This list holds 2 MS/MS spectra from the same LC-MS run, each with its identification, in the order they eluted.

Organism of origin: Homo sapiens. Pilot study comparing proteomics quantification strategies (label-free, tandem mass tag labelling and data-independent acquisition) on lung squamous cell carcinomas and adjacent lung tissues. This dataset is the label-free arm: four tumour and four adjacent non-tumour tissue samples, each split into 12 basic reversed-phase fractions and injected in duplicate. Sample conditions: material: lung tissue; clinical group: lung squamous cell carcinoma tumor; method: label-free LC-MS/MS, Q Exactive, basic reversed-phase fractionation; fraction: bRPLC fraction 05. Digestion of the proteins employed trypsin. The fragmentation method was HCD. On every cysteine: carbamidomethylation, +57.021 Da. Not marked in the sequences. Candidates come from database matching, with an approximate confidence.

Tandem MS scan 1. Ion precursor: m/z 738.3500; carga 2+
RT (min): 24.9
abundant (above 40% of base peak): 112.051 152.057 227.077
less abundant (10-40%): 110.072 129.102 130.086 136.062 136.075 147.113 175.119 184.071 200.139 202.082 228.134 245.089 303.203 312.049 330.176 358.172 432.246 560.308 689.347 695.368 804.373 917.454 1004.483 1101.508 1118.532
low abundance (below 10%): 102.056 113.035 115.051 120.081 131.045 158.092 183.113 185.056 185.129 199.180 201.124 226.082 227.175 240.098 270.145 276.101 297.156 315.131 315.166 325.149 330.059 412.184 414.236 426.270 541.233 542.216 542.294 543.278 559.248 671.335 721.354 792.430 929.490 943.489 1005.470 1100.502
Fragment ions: y_1 (147.113); y_3 (303.203); y_4 (432.246); y_5 (560.308); y_6 (689.347); y_7 (804.373); y_8 (917.454); y_9 (1004.483); y_10 (1118.532); b_1 (131.045); b_2 (245.089); b_3 (358.172); b_5 (559.248); y_1-H2O (129.102); y_1-NH3 (130.086); y_4-H2O (414.236); y_5-H2O (542.294); y_5-NH3 (543.278); y_6-H2O (671.335); y_10-NH3 (1101.508); b_2-H2O (227.077); b_5-H2O (541.233); b_5-NH3 (542.216); a_3 (330.176); internal SL-H2O (183.113); internal NS-H2O (184.071); internal NL-CO (200.139); internal SL (201.124); internal NS (202.082); internal NL (228.134); internal LNS-H2O (297.156); internal QEG (315.131); internal LNS (315.166); immonium E (102.056)
Top candidate: (+43.01)-SNLNSLDEQEGVK - confident
PTMs: carbamylation on the N-terminus; Calculated mass: 1474.6900 Da; Error: -3.1 ppm; Share of listed intensity explained: 60%; Species: Homo sapiens; Residues the ladder does not order: G11-V12

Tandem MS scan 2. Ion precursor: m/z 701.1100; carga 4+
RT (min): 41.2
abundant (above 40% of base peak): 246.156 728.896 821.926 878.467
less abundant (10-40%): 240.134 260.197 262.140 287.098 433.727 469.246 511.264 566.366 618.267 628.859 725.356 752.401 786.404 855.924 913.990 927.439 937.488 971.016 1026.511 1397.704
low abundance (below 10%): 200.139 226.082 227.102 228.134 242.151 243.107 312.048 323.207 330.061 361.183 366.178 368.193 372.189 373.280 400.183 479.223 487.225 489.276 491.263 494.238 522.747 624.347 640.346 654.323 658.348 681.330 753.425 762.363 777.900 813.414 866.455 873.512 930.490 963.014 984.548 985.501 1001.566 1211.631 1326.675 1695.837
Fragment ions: y_2 (246.156); y_3 (361.183); y_4 (489.276); y_11++ (628.859); y_13++ (728.896); y_14++ (786.404); y_15++ (821.926); y_16++ (878.467); y_17++ (913.990); y_14-NH3++ (777.900); y_15-NH3++ (813.414); b_8-H2O++ (479.223); internal LQ (242.151)
Top candidate: (+42.01)-KQCSSLQTAIADAEQRGELALKDAR - fairly confident
PTMs: acetylation on the N-terminus; Calculated mass: 2800.4138 Da; Error: -1.0 ppm; Share of listed intensity explained: 46%; Species: Homo sapiens; Residues the ladder does not order: K1-T8, A13-E14, Q15-L21, A24-R25